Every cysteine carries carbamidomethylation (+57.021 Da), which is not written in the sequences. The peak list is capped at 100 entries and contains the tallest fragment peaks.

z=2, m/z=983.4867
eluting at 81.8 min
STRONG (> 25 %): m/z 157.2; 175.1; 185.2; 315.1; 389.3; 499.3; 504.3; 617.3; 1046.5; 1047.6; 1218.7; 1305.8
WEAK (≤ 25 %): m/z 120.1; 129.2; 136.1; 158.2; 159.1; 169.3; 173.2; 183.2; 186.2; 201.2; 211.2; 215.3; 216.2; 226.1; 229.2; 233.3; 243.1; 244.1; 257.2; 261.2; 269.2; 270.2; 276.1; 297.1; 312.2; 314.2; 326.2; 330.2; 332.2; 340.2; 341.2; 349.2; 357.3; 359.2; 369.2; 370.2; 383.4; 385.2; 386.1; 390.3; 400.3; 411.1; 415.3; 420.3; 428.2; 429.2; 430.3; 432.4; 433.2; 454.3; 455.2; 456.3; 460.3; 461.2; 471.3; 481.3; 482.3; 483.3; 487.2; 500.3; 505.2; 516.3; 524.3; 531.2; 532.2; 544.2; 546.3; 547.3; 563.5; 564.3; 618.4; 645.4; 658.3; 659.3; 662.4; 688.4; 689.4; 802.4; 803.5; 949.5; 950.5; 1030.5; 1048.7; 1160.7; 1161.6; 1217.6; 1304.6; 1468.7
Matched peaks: Imm-F at 120.1, Imm-Y at 136.1, a2+ at 157.2, y1+ at 175.1, b2+ at 185.2, y2+ at 276.1, b3+ at 314.2, y3+ at 389.3, y3+ M+1 at 390.3, a4+ at 400.3, b4-NH3+ at 411.1, b4+ at 428.2, b4+ M+1 at 429.2, a5+ at 471.3, b5-H2O+ at 481.3, b5-NH3+ at 482.3, y4-NH3+ at 487.2, b5+ at 499.3, b5+ M+1 at 500.3, y4+ at 504.3, y4+ M+1 at 505.2, y5+ at 617.3, b6-NH3+ at 645.4, b6+ at 662.4, y6+ at 688.4, y7+ at 802.4, y8+ at 949.5, y9+ at 1046.5, y10+ at 1160.7, y11+ at 1217.6, y12+ at 1304.6
Proposed peptide: ALENAYSGNPFNALDLTR (0.99)
Molecular formula: C86H132N24O29
Share of listed intensity explained: 45%
Taxon: Salmonella phage

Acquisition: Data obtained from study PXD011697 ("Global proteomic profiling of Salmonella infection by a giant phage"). The biological source of the sample is Salmonella phage SPN3US. Conditions of this sample: material: cells; medium: M9CA medium with glucose. Proteins were cut into peptides with trypsin. Spectra from Orbitrap Fusion Lumos. Fragment tolerance: 0.5 m/z.